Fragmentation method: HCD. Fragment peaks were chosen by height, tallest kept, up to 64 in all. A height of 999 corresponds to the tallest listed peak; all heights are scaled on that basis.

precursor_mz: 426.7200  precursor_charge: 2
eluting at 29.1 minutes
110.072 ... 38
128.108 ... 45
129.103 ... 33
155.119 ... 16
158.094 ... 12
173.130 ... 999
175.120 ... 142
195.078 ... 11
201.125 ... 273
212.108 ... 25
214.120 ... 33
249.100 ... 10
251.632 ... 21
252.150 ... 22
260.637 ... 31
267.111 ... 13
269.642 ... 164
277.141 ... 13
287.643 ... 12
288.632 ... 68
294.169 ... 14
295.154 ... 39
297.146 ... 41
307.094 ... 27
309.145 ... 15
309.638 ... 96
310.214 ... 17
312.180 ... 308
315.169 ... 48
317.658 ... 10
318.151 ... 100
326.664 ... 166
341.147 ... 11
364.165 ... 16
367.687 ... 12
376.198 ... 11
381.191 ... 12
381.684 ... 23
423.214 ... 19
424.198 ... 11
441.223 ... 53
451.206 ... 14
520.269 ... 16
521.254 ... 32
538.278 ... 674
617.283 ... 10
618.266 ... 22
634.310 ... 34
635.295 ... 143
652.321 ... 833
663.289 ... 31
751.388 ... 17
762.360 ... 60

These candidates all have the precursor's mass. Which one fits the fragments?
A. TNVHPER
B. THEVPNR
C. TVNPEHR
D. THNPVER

Candidate C.

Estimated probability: 90%
Fragment annotation: 110.072 immonium H, 158.094 y1-NH3, 173.130 a2, 175.120 y1, 201.125 b2, 214.120 VN internal, 249.100 EH-H2O internal, 260.637 y4-H2O²⁺, 267.111 EH internal, 269.642 y4²⁺, 294.169 y2-H2O, 295.154 y2-NH3, 312.180 y2, 315.169 b3, 317.658 y5-H2O²⁺, 318.151 y5-NH3²⁺, 326.664 y5²⁺, 341.147 NPE internal, 364.165 PEH internal, 367.687 y6-NH3²⁺, 376.198 y6²⁺, 423.214 y3-H2O, 424.198 y3-NH3, 441.223 y3, 520.269 y4-H2O, 521.254 y4-NH3, 538.278 y4, 634.310 y5-H2O, 635.295 y5-NH3, 652.321 y5, 751.388 y6